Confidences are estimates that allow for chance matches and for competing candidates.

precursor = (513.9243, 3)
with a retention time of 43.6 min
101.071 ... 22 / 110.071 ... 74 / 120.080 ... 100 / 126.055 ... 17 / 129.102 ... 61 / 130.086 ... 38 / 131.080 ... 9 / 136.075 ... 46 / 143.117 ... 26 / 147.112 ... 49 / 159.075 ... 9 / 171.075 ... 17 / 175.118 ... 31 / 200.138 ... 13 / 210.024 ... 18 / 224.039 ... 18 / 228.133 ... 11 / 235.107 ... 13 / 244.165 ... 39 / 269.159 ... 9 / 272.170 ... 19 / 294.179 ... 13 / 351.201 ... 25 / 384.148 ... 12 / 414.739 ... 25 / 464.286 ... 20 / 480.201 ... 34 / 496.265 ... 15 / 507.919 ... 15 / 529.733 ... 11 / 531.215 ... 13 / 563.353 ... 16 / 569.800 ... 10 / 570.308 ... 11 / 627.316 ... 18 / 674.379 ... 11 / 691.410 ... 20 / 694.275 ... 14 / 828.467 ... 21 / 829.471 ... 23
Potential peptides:
1. QSADFYHQVLGFK, probability 99%
PTMs: none | Formula: C72H102N18O20 | Error: -0.5 ppm | Cleavages seen: 10 of 12 | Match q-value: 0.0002 | Observed mass: 1538.751 Da | Residues the ladder does not order: Q1-A3
Marked peaks:
120.080	F immonium
110.071	H immonium
129.102	y1-H2O
147.112	y1
136.075	Y immonium
130.086	y1-NH3
480.201	b8-H2O^2+
414.739	y7^2+
351.201	y3
829.471	y7 13C
101.071	a1
828.467	y7
464.286	y4
691.410	y6
627.316	y10^2+
563.353	y5
507.919	prec-H2O^3+
496.265	y8^2+
694.275	b6-H2O
200.138	internal QV-CO
531.215	b5-H2O
294.179	y2
384.148	b4-H2O
529.733	b9-H2O^2+
674.379	y6-NH3
228.133	internal QV
569.800	y9^2+
131.080	internal SA-CO
159.075	internal SA

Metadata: Protease for the digest: trypsin. The data come from Q Exactive HF.